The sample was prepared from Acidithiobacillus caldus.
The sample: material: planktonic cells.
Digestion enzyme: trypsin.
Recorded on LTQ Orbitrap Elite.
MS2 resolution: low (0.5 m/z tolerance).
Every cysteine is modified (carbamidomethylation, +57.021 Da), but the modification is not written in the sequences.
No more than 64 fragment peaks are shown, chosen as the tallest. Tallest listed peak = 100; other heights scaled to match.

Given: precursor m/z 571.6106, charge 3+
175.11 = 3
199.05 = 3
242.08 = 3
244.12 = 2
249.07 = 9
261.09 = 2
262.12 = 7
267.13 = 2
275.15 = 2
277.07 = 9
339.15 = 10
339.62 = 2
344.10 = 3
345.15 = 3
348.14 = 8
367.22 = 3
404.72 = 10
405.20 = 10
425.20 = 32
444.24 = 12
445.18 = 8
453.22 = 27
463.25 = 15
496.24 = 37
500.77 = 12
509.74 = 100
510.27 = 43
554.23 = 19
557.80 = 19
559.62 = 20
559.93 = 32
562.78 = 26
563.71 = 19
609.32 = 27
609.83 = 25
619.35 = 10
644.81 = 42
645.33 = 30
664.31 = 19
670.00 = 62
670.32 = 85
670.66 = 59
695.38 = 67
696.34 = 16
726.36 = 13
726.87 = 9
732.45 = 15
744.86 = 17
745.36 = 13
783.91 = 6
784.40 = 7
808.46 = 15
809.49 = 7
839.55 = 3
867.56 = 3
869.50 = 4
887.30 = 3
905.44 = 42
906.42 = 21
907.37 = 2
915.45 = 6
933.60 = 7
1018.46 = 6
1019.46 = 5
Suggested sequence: EHPVPESEIQAAYN[Deamidated]K (98%)
Mods: deamidation on N14; Chemical formula: C75H113N19O27; Calculated monoisotopic mass: 1711.8053 Da; Error: +2.7 ppm; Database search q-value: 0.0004; Source protein: peptidylprolyl isomerase (BAE30_05410, A0A1E7YXN6); Location: 105-119; Organism: Acidithiobacillus caldus
Peaks accounted for: {"244.12": "y2-H2O", "249.07": "b2-H2O", "262.12": "y2", "267.13": "b2", "348.14": "y6++", "405.20": "y7++", "425.20": "y3", "444.24": "b8-H2O++", "453.22": "b8++", "463.25": "b4", "496.24": "y4", "500.77": "b9-H2O++", "509.74": "b9++", "609.32": "b11++", "644.81": "b12++", "695.38": "y6", "696.34": "y6 M+1", "726.36": "b13++", "808.46": "y7", "809.49": "y7 M+1", "887.30": "b8-H2O", "905.44": "b8", "906.42": "b8 M+1", "1018.46": "b9", "1019.46": "b9 M+1"}